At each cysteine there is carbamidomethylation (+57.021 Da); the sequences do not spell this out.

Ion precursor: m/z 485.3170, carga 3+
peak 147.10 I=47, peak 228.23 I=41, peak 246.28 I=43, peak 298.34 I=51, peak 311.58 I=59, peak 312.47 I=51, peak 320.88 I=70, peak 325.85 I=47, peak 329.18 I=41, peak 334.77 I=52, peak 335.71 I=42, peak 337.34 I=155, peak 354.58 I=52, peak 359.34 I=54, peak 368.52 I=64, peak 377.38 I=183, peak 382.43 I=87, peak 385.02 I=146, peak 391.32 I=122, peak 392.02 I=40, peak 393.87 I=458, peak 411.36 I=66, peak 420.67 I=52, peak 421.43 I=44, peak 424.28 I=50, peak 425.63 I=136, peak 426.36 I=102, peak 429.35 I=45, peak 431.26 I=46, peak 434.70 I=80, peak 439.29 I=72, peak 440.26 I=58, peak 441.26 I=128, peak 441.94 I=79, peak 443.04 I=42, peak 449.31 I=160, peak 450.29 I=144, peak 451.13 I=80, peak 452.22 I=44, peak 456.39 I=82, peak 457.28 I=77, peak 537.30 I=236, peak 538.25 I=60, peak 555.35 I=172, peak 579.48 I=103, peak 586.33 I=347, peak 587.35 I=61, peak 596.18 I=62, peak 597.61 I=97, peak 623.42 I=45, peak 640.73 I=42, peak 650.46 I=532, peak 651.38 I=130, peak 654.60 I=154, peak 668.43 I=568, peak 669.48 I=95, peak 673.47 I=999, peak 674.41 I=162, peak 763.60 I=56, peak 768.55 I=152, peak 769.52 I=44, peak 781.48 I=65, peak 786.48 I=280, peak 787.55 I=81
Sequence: EKLLAILSLNIVK
Confidence: firm, 99%
Calculated mass: 1452.9280 Da
Precursor mass error: +0.8 ppm
Share of listed intensity explained: 63%
Order not shown by the fragments: E1-A5, L9-N10
Assigned peaks: [(147.10, "y1"), (246.28, "y2"), (334.77, "b6++"), (337.34, "y6++"), (359.34, "y3"), (382.43, "b7-H2O++"), (391.32, "b7++"), (393.87, "y7++"), (441.26, "y8-H2O++"), (537.30, "b5-H2O"), (538.25, "b5-H2O isotope"), (555.35, "b5"), (586.33, "y5"), (587.35, "y5 isotope"), (650.46, "b6-H2O"), (651.38, "b6-H2O isotope"), (654.60, "b12++"), (668.43, "b6"), (669.48, "b6 isotope"), (673.47, "y6"), (674.41, "y6 isotope"), (781.48, "b7"), (786.48, "y7"), (787.55, "y7 isotope")]

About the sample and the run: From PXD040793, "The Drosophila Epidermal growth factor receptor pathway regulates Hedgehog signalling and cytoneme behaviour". The sample derives from Drosophila melanogaster. Conditions of this sample: material: whole larvae; genotype: act-Gal4, Gal80ts > UAS-Ihog-RFP; treatment: RFP-Trap pull-down of Ihog-RFP; time: 18 h transgene expression; extract: RFP-Trap immunoprecipitate. The sample was digested using trypsin. Measured on LTQ Orbitrap Velos (CID). Fragments were measured at unit resolution, so match them within 0.5 m/z.